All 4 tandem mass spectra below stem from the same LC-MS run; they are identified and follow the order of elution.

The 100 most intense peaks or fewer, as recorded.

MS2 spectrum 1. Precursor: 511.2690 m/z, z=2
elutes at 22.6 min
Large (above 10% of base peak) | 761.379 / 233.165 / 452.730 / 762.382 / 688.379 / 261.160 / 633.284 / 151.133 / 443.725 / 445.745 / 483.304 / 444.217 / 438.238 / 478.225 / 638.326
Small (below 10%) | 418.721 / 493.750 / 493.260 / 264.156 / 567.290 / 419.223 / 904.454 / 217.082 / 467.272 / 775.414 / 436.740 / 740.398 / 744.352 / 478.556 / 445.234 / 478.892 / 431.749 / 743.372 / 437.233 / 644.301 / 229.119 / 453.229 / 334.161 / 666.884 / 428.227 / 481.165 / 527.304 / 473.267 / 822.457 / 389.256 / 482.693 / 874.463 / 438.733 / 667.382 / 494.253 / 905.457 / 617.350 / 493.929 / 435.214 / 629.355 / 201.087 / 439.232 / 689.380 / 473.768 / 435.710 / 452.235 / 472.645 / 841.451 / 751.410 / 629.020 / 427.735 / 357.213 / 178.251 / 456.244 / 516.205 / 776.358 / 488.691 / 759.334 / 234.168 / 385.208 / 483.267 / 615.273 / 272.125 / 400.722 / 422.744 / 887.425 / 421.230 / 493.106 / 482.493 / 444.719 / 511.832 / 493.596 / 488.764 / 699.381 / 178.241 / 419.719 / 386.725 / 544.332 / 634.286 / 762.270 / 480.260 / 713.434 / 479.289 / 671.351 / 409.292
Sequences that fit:
- FLKNGQSEV - very strong
Mods: none
Ions assigned: 217.082 -> internal-SE, 229.119 -> y2-H2O, 233.165 -> a2, 234.168 -> a2 iso1, 261.160 -> b2, 334.161 -> y3, 389.256 -> b3, 428.227 -> internal-KNGQ, 443.725 -> b8-H2O++, 452.730 -> b8++, 453.229 -> b8++ iso1, 615.273 -> y6-H2O, 633.284 -> y6, 634.286 -> y6 iso1, 671.351 -> b6-NH3, 688.379 -> b6, 689.380 -> b6 iso1, 743.372 -> y7-H2O, 744.352 -> y7-NH3, 761.379 -> y7, 762.382 -> y7 iso1, 775.414 -> b7, 874.463 -> y8, 887.425 -> b8-NH3, 904.454 -> b8, 905.457 -> b8 iso1

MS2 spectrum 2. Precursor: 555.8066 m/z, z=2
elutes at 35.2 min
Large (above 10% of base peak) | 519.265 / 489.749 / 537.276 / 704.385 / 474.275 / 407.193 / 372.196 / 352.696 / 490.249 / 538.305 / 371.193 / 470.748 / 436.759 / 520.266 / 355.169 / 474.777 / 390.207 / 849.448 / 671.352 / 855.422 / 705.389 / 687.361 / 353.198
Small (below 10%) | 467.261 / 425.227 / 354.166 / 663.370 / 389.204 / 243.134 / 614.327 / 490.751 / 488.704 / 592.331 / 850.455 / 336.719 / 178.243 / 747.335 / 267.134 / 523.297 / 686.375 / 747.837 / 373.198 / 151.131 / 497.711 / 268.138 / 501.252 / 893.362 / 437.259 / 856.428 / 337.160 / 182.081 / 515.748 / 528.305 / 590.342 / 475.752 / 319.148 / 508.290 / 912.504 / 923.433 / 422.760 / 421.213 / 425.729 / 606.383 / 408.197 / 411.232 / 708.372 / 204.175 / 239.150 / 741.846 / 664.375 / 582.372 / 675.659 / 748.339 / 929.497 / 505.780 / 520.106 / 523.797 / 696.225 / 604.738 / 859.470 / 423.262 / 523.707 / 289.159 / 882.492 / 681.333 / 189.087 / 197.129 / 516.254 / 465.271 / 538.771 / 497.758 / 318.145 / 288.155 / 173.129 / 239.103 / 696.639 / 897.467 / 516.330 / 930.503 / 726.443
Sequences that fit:
- VRFLRAEGY - strong
Mods: none
Ions assigned: 182.081 -> y1, 239.103 -> y2, 239.150 -> b2-NH3, 336.719 -> b5++, 436.759 -> b7++, 437.259 -> b7++ iso1, 465.271 -> b8++, 497.758 -> y8-NH3++, 516.330 -> b4, 708.372 -> y6, 726.443 -> b6-NH3, 912.504 -> b8-NH3

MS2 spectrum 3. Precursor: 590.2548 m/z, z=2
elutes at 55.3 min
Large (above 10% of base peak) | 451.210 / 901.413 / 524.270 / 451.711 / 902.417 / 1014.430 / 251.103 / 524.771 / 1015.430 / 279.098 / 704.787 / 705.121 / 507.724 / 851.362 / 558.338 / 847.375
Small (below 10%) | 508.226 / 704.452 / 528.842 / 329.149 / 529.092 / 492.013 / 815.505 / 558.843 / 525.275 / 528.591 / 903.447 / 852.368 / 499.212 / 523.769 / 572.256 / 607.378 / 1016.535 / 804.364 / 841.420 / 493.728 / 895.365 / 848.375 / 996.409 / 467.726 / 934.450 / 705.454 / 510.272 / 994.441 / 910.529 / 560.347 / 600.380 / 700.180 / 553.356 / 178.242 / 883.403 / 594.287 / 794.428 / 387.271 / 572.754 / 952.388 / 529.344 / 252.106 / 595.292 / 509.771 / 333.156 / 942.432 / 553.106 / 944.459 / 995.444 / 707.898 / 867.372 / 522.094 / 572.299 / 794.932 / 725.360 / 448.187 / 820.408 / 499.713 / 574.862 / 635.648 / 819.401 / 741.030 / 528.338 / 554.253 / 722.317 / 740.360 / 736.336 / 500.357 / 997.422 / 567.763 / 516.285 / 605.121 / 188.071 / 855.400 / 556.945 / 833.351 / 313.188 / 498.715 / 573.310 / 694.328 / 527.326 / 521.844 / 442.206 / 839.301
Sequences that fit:
- DYPSKMEYF - very strong
Mods: none
Ions assigned: 251.103 -> a2, 252.106 -> a2 iso1, 279.098 -> b2, 313.188 -> internal-PSK, 329.149 -> y2, 442.206 -> y7-H2O++, 451.210 -> y7++, 451.711 -> y7++ iso1, 498.715 -> b8-H2O++, 507.724 -> b8++, 508.226 -> b8++ iso1, 694.328 -> a6, 722.317 -> b6, 736.336 -> internal-PSKMEY, 804.364 -> y6, 833.351 -> b7-H2O, 851.362 -> b7, 852.368 -> b7 iso1, 883.403 -> y7-H2O, 901.413 -> y7, 902.417 -> y7 iso1, 996.409 -> b8-H2O, 997.422 -> b8-H2O iso1, 1014.430 -> b8, 1015.430 -> b8 iso1

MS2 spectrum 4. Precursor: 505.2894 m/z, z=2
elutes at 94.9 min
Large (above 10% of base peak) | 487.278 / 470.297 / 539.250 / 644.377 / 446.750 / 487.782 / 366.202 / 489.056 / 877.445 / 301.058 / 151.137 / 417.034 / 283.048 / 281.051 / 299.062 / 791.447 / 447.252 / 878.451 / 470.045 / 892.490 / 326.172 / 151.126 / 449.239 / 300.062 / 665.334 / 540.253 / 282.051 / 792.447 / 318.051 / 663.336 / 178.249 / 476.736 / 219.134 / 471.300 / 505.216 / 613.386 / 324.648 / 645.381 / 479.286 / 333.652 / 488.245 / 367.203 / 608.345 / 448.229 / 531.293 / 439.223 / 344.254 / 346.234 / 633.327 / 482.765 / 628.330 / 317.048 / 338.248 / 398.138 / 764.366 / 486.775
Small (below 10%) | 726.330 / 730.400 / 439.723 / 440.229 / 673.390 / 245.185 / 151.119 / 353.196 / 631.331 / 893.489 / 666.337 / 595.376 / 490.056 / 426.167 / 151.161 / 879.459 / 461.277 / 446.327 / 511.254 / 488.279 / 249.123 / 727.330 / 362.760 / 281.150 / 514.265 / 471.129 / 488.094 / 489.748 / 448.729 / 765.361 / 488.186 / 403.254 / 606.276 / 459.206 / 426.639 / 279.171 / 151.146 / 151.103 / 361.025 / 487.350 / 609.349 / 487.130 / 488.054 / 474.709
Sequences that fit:
- QIAAFLFTV - very strong
Mods: none
Ions assigned: 219.134 -> y2, 366.202 -> y3, 367.203 -> y3 iso1, 461.277 -> y4-H2O, 479.286 -> y4, 514.265 -> b5-NH3, 531.293 -> b5, 608.345 -> y5-H2O, 609.349 -> y5-H2O iso1, 644.377 -> b6, 645.381 -> b6 iso1, 791.447 -> b7, 792.447 -> b7 iso1, 892.490 -> b8, 893.489 -> b8 iso1

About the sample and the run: organism=Homo sapiens. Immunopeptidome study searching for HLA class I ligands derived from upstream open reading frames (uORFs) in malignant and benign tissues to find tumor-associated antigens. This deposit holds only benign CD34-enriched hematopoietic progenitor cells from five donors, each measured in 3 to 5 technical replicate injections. The sample: material: CD34-enriched hematopoietic progenitor cells from mobilized blood; clinical group: benign (no hematological malignancy); extract: HLA class I peptides (W6/32 immunoaffinity); method: nano-LC-MS/MS, Orbitrap Fusion Lumos, CID, positive. The peptides under study were measured in the absence of a protease digestion step. These are CID spectra.